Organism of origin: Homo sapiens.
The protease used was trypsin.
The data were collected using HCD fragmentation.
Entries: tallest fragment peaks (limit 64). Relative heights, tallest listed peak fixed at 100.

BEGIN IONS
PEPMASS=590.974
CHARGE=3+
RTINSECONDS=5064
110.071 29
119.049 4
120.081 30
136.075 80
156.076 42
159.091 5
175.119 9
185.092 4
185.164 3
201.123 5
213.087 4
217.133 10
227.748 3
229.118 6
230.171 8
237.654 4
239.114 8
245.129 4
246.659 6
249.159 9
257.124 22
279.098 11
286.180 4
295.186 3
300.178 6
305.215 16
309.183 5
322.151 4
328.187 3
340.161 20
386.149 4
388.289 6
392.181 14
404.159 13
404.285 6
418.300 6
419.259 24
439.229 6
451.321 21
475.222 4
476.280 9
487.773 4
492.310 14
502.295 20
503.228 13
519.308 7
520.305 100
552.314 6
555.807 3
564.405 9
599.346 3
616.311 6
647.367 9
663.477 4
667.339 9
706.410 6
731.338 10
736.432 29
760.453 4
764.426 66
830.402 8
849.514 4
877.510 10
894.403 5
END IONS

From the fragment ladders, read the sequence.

The precursor's neutral mass is 1769.900 Da, given m/z 590.974 and charge 3+.

y series from the C-terminal end, starting value H2O + H+ (19.018):
y1 156.076: +137.058 = H
y2 257.124: +101.048 = T
y3 404.159: +147.035 = M(+15.99)
y4 503.228: +99.069 = V
y5 616.311: +113.083 = L/I
y6 731.338: +115.027 = D
y7 894.403: +163.065 = Y
MH+ minus the last y ion: 876.50 = an open gap

b-ion series, N-terminus onward, starting at 1.007 (a proton):
b1 419.259: +418.252 = N with the terminal +304.21
b2 520.305: +101.046 = T
b4 764.426: +244.121 = a gap that could be F + P, or L/I + M
b5 877.510: +113.084 = L/I

Combined: (tmtpro)-NT{244.121}LYDLVM(ox)TH. These steps give only the mass of each gap. L is written for L/I.

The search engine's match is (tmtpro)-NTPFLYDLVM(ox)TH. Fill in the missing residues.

244.121 = PF (calculated 244.121)
The peptide's calculated mass is 1769.898 Da.

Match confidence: 99%
Peak identities:
y1 156.076
y2 257.124
y3 404.159
y4 503.228
y5 616.311
y6 731.338
y7 894.403
b1 419.259
b2 520.305
b4 764.426
b5 877.510
y2-H2O 239.114
y3-CH4SO 340.161
y3-H2O 386.149
y4-CH4SO 439.229
y5-CH4SO 552.314
y6-CH4SO 667.339
y7-CH4SO 830.402
b2-H2O 502.295
b3-H2O 599.346
a2 492.310
a4 736.432
a5 849.514
internal DL-CO 201.123
internal PF-CO 217.133
internal DL 229.118
internal PF 245.129
internal YD 279.098
internal DLV 328.187
internal LYD 392.181
internal DLVM(ox) 475.222
immonium H 110.071
immonium F 120.081
immonium Y 136.075
intact tag 305.215